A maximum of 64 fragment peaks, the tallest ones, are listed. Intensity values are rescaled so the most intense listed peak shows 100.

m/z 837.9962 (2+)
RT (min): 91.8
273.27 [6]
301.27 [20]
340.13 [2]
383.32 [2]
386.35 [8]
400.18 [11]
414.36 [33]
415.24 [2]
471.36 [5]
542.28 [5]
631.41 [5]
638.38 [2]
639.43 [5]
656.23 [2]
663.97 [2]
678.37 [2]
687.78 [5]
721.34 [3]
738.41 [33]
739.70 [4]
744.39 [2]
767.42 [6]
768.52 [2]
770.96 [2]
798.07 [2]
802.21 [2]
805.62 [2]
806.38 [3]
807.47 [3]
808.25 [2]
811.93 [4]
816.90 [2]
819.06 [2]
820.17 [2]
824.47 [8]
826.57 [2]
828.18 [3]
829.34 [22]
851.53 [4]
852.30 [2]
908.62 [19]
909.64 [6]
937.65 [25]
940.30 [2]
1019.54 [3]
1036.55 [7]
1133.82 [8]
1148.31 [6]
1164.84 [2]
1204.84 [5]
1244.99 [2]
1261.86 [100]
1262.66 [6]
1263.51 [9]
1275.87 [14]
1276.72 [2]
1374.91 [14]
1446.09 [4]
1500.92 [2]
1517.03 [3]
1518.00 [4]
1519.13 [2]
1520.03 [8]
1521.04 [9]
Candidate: [TMT6plex]-ALPQQGLPVAAPAGR (very high, 99%)
Mods: a TMT 6/10/11-plex tag on the N-terminus | Formula: C72[13C]4H128N21[15N]O20 | Mass error: -0.1 ppm | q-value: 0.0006 | Protein match: Ribonucleases P/MRP protein subunit RPP25 (PAPYR_6540, A0ABQ8UJH5) | Location: 224-238 | Protein's organism: Paratrimastix pyriformis | Cleavage: one end was not made by the enzyme
Assigned peaks: y(13) 1261.86, y(8) 738.41, b(2) 414.36, b(7) 937.65, prec-H2O²⁺ 829.34, b(1) 301.27, y(10) 908.62, b(11) 1275.87, y(14) 1374.91, y(4) 400.18, a(2) 386.35, b(9) 1133.82, b(6) 824.47, y(11) 1036.55, a(1) 273.27, b(5) 767.42, y(6) 542.28, b(10) 1204.84, y(5) 471.36, b(4) 639.43, y(13)²⁺ 631.41, a(5) 739.70, y(9) 851.53, b(6)-H2O 806.38, y(8)-NH3 721.34, y(11)-NH3 1019.54, b(14) 1500.92, b(2) 13C 415.24, y(4)-NH3 383.32, b(5) 13C 768.52, b(11) 13C 1276.72

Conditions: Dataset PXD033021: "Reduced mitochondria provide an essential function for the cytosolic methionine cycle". Biological source: Paratrimastix pyriformis. Recorded for this sample: material: cells; tmt channels: differential centrifugation subcellular fractions (LOPIT). Proteins were subjected to digestion with trypsin. Run on Orbitrap Fusion, fragmented with CID. MS2 resolution: low (0.5 m/z tolerance).